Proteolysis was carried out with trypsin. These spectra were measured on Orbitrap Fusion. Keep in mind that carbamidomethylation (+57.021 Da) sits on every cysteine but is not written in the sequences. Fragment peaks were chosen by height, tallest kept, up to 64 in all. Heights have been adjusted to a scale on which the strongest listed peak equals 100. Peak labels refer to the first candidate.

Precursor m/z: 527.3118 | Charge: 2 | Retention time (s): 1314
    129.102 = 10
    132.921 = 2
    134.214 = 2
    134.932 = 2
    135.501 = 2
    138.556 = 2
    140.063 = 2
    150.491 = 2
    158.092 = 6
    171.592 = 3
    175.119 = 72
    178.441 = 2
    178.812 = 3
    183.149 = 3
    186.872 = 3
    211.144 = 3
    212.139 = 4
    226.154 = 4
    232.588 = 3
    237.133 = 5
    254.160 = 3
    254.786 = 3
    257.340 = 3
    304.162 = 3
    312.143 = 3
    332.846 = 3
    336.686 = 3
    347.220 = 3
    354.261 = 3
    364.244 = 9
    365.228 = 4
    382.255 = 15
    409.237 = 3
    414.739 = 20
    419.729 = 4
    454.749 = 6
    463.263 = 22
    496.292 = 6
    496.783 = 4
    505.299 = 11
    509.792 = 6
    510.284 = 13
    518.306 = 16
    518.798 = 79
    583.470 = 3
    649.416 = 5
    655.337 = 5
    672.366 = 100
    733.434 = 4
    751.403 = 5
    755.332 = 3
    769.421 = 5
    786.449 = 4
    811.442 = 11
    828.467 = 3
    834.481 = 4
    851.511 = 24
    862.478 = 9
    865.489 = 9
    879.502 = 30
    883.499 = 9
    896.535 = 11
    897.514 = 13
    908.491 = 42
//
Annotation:
158.092  y1-NH3
175.119  y1
183.149  int. PI-CO
211.144  int. PI
226.154  b2
254.160  int. PR
304.162  y2
336.686  y6^2
354.261  a3
364.244  b3-H2O
365.228  b3-NH3
382.255  b3
414.739  y7^2
454.749  y8-NH3^2
463.263  y8^2
518.306  prec-H2O^2
518.798  prec-NH3^2
649.416  b6
655.337  y6-NH3
672.366  y6
733.434  b7-NH3
811.442  y7-NH3
828.467  y7
851.511  a8
862.478  b8-NH3
879.502  b8
908.491  y8-NH3
Peptide: KPRPIGTER - high
Elemental formula: C45H80N16O13